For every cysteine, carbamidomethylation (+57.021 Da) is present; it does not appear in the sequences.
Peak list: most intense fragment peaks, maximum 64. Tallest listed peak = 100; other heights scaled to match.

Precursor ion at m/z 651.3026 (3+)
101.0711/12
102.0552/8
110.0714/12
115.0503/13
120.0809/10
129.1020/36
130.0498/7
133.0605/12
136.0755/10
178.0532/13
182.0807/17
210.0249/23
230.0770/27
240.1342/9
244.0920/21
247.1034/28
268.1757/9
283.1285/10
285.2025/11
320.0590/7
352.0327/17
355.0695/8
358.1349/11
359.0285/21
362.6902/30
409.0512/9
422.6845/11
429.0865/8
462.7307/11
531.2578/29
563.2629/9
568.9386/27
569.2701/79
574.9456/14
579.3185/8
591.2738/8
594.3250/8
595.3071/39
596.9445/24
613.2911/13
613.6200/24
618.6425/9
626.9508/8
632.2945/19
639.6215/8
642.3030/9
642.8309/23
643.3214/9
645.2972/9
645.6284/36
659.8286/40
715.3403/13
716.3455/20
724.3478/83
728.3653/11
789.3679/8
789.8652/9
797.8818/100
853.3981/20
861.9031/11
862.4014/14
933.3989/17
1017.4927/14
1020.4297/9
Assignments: y1 +Y 182.0807 | y5++ 362.6902 | y7++ +AE 462.7307 | y8++ +H 531.2578 | y9++ +K 595.3071 | y10++ +E 659.8286 | y11++ +E 724.3478 | y12++ +F 797.8818 | y13+++ +Q 574.9456 | y15+++ +GD 632.2945 | b2 +GG 115.0503 | b3 +D 230.0770 | b4 +Q 358.1349 | y11-H2O++ 715.3403 | y12-NH3++ 789.3679 | y13-NH3++ 853.3981 | precursor-H2O+++ 645.2972 | precursor-NH3+++ 645.6284 | int(DQ) 244.0920 | Q immonium 101.0711 | E immonium 102.0552 | H immonium 110.0714 | F immonium 120.0809 | Y immonium 136.0755 | y12-NH3++ isotope 789.8652
Peptide matches:
  GGDQFEEKHAEERTRY (prob. 99%)
PTMs: none | Bonds covered: 11 of 15 | Protein: Solute carrier family 15 member 2 (SLC15A2, Q16348) | Position in protein: 168-183 | Protein's organism: Homo sapiens | Precursor neutral mass: 1950.886 Da | Residues the ladder does not order: A10-E11, E12-R15

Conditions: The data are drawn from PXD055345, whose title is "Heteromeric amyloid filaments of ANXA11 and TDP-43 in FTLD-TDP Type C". Species sampled: Homo sapiens. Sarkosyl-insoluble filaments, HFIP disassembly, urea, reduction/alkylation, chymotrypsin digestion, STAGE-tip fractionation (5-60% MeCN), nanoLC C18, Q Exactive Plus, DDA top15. The sample: material: prefrontal cortex, sarkosyl-insoluble filament extract; clinical group: FTLD-TDP type C; extract: sarkosyl-insoluble, chymotrypsin digest; fraction: 1. The proteins had been digested by chymotrypsin. The instrument was Q Exactive Plus, and the fragmentation method was HCD.